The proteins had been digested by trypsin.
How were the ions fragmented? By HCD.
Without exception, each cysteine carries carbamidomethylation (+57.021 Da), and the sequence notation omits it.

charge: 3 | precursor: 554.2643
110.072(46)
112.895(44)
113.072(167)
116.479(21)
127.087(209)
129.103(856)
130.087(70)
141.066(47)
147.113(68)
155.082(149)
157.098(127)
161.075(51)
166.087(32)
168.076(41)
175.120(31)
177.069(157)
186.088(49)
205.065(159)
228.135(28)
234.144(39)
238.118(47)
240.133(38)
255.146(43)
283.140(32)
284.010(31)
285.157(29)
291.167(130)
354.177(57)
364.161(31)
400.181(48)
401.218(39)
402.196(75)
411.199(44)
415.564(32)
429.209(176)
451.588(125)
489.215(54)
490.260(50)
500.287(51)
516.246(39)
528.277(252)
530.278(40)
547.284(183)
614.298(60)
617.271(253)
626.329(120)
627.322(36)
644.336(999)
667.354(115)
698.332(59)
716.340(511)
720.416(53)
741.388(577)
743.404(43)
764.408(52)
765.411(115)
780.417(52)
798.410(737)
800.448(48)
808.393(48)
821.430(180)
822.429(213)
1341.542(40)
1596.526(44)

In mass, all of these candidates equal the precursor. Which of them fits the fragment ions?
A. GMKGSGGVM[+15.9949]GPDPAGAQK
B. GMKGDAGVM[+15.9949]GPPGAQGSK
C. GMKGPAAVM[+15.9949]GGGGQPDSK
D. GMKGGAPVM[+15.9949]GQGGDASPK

Choice B (GMKGDAGVM[+15.9949]GPPGAQGSK).

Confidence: 99%
Peak labels: {"127.087": "GP-CO internal", "129.103": "y1-H2O", "130.087": "y1-NH3", "147.113": "y1", "155.082": "GP internal", "157.098": "GV internal", "161.075": "a2", "177.069": "M[+15.9949]G-CO internal", "186.088": "QG internal", "205.065": "M[+15.9949]G internal", "228.135": "AGV internal", "234.144": "y2", "291.167": "y3", "354.177": "PGAQ internal", "401.218": "y4-H2O", "402.196": "y4-NH3", "411.199": "PGAQG internal", "489.215": "b5", "490.260": "y5", "547.284": "y6", "617.271": "b7", "626.329": "y7-H2O", "644.336": "y7", "698.332": "b8-H2O", "716.340": "b8", "741.388": "y8", "798.410": "y9"}